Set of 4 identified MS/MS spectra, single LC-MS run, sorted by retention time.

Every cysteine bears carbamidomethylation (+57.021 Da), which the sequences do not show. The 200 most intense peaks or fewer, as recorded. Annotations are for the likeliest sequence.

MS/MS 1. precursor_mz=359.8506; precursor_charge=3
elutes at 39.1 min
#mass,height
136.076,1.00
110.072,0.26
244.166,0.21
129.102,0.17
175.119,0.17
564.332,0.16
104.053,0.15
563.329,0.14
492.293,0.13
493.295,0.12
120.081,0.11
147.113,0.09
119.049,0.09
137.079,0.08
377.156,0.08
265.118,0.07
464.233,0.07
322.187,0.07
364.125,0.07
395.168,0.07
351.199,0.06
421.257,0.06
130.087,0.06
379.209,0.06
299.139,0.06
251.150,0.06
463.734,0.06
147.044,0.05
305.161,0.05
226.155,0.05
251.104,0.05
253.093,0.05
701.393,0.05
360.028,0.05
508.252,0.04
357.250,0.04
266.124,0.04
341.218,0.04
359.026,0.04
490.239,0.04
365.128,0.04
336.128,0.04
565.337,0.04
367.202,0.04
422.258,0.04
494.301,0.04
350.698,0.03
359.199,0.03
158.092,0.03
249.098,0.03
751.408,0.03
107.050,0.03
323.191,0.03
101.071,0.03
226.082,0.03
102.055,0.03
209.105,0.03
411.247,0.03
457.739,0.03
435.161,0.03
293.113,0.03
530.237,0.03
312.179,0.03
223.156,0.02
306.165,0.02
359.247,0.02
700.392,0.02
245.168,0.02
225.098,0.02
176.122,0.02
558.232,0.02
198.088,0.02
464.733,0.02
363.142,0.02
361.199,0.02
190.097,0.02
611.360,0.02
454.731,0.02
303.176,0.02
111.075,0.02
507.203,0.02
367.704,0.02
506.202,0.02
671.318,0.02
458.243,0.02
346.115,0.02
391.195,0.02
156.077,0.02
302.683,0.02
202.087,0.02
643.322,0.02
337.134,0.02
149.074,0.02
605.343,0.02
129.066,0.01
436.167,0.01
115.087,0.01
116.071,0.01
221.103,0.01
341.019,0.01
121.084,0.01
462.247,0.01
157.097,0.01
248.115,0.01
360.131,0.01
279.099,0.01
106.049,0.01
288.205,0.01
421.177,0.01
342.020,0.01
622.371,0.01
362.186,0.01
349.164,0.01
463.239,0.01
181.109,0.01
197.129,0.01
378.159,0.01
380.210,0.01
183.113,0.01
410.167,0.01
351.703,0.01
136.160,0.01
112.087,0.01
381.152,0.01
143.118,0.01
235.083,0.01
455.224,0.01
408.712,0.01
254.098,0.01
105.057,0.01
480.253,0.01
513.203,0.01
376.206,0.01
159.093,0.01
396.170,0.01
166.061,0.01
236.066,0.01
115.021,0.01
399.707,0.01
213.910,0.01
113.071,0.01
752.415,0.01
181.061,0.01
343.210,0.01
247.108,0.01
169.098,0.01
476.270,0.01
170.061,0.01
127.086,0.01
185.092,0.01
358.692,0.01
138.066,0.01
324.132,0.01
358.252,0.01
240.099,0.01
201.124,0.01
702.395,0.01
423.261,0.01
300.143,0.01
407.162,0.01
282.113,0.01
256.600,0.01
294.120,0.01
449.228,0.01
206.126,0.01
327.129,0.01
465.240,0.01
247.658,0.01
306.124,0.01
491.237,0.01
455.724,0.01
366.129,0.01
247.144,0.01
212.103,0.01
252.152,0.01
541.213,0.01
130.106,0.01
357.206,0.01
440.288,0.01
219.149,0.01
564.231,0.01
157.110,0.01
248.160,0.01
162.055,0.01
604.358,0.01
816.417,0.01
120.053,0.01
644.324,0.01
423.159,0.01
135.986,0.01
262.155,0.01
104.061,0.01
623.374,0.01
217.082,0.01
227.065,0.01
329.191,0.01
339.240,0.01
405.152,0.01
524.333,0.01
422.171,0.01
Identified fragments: 147.11 y1 +K; 244.17 y2 +P; 357.25 y3 +L; 247.66 y4^2 +H; 622.37 y5 +Q; 751.41 y6 +E; 376.21 y6^2; 457.74 y7^2 +Y; 129.10 y1-18; 130.09 y1-17; 226.16 y2-18; 339.24 y3-18; 605.34 y5-17; 303.18 y5-17^2; 367.20 y6-18^2; 449.23 y7-17^2; 299.14 a2; 377.16 int EQH-18; 379.21 int QHL; 395.17 int EQH; 508.25 int EQHL; 558.23 int YEQH; 101.07 Q immonium; 102.06 E immonium; 110.07 H immonium; 136.08 Y immonium; 111.08 H immonium M+1; 130.11 y1-18 M+1; 137.08 Y immonium M+1; 245.17 y2 M+1; 300.14 a2 M+1; 358.25 y3 M+1; 367.70 y6-18^2 M+1; 378.16 int EQH-18 M+1; 380.21 int QHL M+1; 396.17 int EQH M+1; 458.24 y7^2 M+1; 623.37 y5 M+1; 752.42 y6 M+1
Peptide: YYEQHLPK 99%

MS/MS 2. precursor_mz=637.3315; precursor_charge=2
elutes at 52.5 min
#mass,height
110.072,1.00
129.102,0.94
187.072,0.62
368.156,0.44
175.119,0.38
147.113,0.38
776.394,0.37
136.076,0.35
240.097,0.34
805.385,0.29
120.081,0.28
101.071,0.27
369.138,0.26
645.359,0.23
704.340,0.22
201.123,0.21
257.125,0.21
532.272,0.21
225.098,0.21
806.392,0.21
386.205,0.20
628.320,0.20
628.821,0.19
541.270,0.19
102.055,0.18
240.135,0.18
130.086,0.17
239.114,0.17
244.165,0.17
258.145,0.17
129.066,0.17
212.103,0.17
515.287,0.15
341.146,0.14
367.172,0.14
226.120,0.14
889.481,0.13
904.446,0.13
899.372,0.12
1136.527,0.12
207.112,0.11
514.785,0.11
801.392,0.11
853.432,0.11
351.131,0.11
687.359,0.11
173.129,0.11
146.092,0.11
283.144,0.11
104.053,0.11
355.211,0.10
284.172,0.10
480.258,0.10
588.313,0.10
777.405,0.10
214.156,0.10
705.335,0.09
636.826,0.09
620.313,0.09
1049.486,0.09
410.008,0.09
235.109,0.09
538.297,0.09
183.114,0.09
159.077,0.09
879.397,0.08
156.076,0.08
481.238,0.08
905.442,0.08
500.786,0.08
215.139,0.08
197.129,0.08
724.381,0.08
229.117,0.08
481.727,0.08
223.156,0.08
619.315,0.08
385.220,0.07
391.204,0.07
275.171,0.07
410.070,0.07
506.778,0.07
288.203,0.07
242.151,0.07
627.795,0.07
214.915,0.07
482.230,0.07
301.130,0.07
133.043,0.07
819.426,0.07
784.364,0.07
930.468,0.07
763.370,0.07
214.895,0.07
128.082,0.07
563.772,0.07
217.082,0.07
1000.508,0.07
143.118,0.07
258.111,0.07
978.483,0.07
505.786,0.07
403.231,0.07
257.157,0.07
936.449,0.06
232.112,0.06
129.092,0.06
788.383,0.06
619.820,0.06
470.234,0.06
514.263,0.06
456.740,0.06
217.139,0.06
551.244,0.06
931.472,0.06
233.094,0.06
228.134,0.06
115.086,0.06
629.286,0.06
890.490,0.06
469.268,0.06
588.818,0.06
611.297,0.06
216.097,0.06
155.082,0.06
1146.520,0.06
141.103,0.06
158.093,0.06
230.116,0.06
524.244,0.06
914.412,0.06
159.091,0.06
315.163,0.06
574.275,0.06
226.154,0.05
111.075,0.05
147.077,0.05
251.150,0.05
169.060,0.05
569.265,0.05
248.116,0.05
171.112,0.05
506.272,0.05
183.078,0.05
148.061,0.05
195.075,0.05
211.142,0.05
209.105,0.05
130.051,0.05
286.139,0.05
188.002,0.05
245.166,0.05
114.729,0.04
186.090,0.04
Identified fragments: 147.11 y1 +K; 275.17 y2 +Q; 403.23 y3 +Q; 532.27 y4 +E; 645.36 y5 +L; 776.39 y6 +M; 889.48 y7 +I; 257.13 b2 +QQ; 129.10 y1-18; 130.09 y1-17; 258.15 y2-17; 385.22 y3-18; 386.21 y3-17; 514.26 y4-18; 1000.51 y8-17; 239.11 b2-18; 240.10 b2-17; 367.17 b3-18; 368.16 b3-17; 480.26 b4-18; 481.24 b4-17; 611.30 b5-18; 724.38 b6-18; 853.43 b7-18; 101.07 a1; 628.32 parent-18^2; 102.06 E immonium; 104.05 M immonium; 628.82 parent-18^2 M+1; 777.41 y6 M+1; 890.49 y7 M+1
Peptide: QQQIMLEQQK 99%

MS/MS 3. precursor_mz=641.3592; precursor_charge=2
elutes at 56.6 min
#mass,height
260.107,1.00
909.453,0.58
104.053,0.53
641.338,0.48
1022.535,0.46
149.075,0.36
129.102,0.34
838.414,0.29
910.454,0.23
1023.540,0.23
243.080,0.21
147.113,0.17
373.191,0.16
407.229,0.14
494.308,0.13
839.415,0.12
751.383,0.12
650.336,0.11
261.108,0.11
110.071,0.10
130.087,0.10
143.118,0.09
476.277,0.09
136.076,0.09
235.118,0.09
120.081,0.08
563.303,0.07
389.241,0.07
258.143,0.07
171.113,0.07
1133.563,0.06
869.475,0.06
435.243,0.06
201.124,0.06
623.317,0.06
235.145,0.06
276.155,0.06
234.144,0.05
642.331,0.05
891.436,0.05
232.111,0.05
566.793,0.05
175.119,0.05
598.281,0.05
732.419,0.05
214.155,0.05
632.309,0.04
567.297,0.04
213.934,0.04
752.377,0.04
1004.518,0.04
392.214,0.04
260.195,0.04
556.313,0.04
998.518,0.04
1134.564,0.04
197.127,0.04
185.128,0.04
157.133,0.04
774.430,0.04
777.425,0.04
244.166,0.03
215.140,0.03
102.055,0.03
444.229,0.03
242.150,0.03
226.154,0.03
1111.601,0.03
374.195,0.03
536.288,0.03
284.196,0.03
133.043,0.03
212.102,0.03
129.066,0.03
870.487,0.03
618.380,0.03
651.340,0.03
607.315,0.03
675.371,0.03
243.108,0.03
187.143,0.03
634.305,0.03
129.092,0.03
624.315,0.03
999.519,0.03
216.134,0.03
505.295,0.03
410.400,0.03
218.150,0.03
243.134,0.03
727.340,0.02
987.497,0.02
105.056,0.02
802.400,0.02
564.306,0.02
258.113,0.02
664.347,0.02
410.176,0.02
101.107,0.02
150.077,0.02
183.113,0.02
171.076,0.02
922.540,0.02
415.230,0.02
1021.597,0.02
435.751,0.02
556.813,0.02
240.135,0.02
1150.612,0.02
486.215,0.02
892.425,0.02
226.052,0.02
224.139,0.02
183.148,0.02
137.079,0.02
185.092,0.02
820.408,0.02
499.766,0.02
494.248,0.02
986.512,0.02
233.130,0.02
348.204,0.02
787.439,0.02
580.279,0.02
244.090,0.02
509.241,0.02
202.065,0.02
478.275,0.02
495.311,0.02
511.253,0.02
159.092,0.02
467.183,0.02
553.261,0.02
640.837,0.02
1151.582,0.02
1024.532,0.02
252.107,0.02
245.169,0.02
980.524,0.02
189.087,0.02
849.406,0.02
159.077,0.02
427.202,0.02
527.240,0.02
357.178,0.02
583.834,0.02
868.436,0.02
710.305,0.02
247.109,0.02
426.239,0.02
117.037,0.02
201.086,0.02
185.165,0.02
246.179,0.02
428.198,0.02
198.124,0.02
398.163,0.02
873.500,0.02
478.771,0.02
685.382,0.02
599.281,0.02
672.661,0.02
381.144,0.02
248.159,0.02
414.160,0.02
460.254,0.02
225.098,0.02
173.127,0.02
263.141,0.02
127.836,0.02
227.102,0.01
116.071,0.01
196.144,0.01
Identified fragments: 147.11 y1 +K; 234.14 y2 +S; 392.21 y4 +SA; 505.30 y5 +L; 618.38 y6 +L; 732.42 y7 +N; 869.48 y8 +H; 435.24 y8^2; 998.52 y9 +E; 499.77 y9^2; 1111.60 y10 +I; 556.31 y10^2; 171.11 b2 +AV; 284.20 b3 +I; 664.35 b6 +EHN; 777.43 b7 +L; 129.10 y1-18; 130.09 y1-17; 216.13 y2-18; 426.24 y8-18^2; 980.52 y9-18; 143.12 a2; 101.11 K immonium; 102.06 E immonium; 110.07 H immonium; 556.81 y10^2 M+1; 999.52 y9 M+1
Peptide: AVIEHNLLSASK 90%

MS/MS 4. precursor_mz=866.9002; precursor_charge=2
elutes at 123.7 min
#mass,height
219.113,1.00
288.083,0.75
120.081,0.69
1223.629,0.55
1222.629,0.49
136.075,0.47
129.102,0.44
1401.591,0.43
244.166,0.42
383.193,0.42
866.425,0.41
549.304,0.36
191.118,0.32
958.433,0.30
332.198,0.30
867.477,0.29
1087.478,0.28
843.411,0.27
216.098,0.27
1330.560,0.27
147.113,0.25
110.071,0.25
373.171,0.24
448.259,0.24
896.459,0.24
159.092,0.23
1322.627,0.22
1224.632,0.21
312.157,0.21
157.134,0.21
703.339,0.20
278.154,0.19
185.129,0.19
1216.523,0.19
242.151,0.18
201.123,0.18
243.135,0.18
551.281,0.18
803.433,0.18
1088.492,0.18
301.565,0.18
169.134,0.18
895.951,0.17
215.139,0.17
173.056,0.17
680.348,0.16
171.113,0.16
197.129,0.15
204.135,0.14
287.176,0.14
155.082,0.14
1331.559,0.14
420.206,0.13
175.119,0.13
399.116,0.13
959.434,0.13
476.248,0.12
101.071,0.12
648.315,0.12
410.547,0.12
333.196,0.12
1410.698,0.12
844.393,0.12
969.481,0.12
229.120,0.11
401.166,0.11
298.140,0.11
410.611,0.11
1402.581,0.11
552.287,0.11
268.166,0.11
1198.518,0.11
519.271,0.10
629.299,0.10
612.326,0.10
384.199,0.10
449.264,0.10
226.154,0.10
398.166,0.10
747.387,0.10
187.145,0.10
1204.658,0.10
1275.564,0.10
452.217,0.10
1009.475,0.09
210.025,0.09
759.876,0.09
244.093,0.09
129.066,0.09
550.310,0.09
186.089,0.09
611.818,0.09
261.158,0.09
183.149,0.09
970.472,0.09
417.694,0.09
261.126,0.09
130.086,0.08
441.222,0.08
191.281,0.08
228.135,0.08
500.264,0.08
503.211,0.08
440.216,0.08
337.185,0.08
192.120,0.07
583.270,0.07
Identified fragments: 147.11 y1 +K; 278.15 y2 +M; 448.26 y4 +GL; 549.30 y5 +T; 680.35 y6 +M; 843.41 y7 +Y; 958.43 y8 +D; 1087.48 y9 +E; 1216.52 y10 +E; 1330.56 y11 +N; 1401.59 y12 +A; 219.11 b2 +FA; 332.20 b3 +I; 129.10 y1-18; 130.09 y1-17; 261.13 y2-17; 1198.52 y10-18; 629.30 b6-17; 191.12 a2; 120.08 F immonium; 136.08 Y immonium; 192.12 a2 M+1; 449.26 y4 M+1; 550.31 y5 M+1; 959.43 y8 M+1; 1331.56 y11 M+1
Peptide: FAIANEEDYMTGLMK 99%

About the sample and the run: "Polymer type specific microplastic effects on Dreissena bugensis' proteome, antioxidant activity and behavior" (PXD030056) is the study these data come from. The sample material stems from Dreissena rostriformis bugensis. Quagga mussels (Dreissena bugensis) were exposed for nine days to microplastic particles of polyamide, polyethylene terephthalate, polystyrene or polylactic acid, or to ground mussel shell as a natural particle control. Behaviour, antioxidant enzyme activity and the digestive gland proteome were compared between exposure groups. The sample: material: digestive gland. Digestion protease: trypsin. Measurements were performed with Q Exactive HF-X as the instrument.